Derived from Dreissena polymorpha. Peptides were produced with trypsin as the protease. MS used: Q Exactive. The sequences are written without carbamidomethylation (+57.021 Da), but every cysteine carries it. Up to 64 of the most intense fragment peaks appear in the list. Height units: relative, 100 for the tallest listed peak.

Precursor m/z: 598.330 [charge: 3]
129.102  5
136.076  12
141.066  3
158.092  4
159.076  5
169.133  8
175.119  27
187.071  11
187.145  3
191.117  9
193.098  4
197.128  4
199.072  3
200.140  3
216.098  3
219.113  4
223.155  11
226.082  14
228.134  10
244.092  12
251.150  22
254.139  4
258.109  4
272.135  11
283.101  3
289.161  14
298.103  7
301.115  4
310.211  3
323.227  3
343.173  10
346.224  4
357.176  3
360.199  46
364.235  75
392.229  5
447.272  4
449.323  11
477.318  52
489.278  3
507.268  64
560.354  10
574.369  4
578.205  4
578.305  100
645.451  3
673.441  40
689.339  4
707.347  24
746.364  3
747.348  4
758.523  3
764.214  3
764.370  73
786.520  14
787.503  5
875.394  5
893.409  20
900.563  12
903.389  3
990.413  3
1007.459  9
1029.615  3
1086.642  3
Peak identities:
175.119: y1
289.161: y2
360.199: y3
507.268: y4
254.139: y4++
578.305: y5
707.347: y6
764.370: y7
893.409: y8
1007.459: y9
364.235: b3
477.318: b4
574.369: b5
673.441: b6
786.520: b7
900.563: b8
1029.615: b9
1086.642: b10
158.092: y1-NH3
272.135: y2-NH3
343.173: y3-NH3
689.339: y6-H2O
746.364: y7-H2O
747.348: y7-NH3
875.394: y8-H2O
990.413: y9-NH3
346.224: b3-H2O
449.323: a4
159.076: int EG-CO
169.133: int PV-CO
187.071: int EG
191.117: int AF-CO
197.128: int PV
200.140: int LN-CO
216.098: int NE-CO
219.113: int AF
223.155: int LH-CO
226.082: int NE-H2O
228.134: int LN
244.092: int NE
251.150: int LH
258.109: int GEA
283.101: int NEG-H2O
301.115: int NEG
310.211: int LPV
357.176: int LNE
447.272: int HLPV
Candidate: LLHLPVLNEGEAFANR
Conf.: 99%
Modified residues: none
Explained intensity: 91%
Source protein: Ankyrin (DPMN_032705, A0A9D4RI74)
Observed mass: 1791.968 Da
Order taken from the database: L1-H3